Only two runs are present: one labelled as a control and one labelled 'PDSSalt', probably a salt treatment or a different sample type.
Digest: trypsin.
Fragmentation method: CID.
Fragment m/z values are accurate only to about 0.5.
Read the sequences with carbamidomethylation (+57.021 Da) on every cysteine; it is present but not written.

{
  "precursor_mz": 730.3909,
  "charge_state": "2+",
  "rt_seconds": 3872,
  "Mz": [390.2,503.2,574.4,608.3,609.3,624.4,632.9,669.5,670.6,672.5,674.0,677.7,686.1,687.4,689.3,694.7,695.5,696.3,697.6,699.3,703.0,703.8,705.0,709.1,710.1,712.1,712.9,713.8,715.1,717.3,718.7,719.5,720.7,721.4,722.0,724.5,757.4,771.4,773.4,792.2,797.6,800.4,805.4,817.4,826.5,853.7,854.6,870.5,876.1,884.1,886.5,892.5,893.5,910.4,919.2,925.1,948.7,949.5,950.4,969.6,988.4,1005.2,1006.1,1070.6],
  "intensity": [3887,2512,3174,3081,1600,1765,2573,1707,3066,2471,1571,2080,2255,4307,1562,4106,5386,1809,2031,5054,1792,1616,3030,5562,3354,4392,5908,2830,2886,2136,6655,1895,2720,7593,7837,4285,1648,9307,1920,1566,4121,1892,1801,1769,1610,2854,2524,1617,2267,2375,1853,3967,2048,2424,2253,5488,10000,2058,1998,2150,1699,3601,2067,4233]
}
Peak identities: y3 390.2, y4 503.2, y5 574.4, y6 687.4, parent-H2O 2+ 721.4, b7 773.4, y7 800.4, b8 886.5, b10 1070.6
Top candidate: SQESDLILAISQR
Posterior probability: 90%
Close rivals: none close
Modified residues: none; Precursor mass error: -0.4 ppm; Share of listed intensity explained: 15%; Bond coverage: 5 of 12; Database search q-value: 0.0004; Precursor neutral mass: 1458.767 Da; Order not fixed by the main ion series: S1-L6, S11-R13